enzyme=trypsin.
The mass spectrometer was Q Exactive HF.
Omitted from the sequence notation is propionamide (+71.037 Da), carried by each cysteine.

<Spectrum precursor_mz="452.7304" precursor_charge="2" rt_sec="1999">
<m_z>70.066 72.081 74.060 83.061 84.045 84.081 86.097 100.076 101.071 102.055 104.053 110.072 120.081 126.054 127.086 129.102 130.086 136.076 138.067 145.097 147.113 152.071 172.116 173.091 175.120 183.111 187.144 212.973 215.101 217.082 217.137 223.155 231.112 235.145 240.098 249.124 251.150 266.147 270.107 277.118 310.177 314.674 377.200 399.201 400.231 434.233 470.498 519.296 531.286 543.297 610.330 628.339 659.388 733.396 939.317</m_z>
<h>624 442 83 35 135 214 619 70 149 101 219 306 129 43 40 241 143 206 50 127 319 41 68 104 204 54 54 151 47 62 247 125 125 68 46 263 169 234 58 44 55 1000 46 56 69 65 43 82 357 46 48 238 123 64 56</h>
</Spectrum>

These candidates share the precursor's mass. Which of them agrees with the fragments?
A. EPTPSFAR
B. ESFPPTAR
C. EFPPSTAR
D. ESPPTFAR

C; EFPPSTAR.

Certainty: 0.90
Identified fragments: {"y1": 175.120, "y4": 434.233, "y5": 531.286, "y5(2+)": 266.147, "y6": 628.339, "y6(2+)": 314.674, "b2": 277.118, "y6-H2O": 610.330, "a1": 102.055, "a2": 249.124, "immonium P": 70.066, "immonium T": 74.060, "immonium E-H2O": 84.045, "immonium F": 120.081}